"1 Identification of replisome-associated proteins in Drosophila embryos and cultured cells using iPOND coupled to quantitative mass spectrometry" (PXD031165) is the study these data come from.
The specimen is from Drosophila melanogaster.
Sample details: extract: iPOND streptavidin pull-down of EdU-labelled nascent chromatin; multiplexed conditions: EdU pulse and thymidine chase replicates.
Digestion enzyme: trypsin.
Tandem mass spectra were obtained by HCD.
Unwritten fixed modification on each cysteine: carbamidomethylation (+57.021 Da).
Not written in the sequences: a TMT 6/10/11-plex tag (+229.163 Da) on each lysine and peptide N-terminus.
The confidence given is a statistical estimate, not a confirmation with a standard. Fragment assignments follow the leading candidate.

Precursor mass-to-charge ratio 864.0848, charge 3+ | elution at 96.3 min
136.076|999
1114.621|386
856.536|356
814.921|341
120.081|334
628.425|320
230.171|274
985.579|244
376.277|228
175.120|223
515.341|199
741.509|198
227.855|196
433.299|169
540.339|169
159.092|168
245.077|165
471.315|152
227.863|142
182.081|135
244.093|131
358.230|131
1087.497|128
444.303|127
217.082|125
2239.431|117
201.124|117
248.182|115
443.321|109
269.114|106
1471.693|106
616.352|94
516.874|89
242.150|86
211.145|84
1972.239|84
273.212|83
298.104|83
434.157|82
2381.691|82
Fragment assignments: 182.08 is y1 +Y, 269.11 is y2 +S, 444.30 is b2 +TL, 515.34 is b3 +A, 628.43 is b4 +L, 741.51 is b5 +L, 856.54 is b6 +D, 985.58 is b7 +E, 1114.62 is b8 +E, 201.12 is internal LS, 217.08 is internal DE-CO, 244.09 is internal DQ, 245.08 is internal DE, 136.08 is Imm-Y, 159.09 is Imm-W, 230.17 is tag ion
Best hit: TLALLDEEYLSDQSWVDNSY - probable
Elemental formula: C113[13C]4H173N24[15N]O41
Error: +0.0 ppm
Matched intensity: 54%
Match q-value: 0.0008
Species: Drosophila melanogaster
Observed mass: 2589.233 Da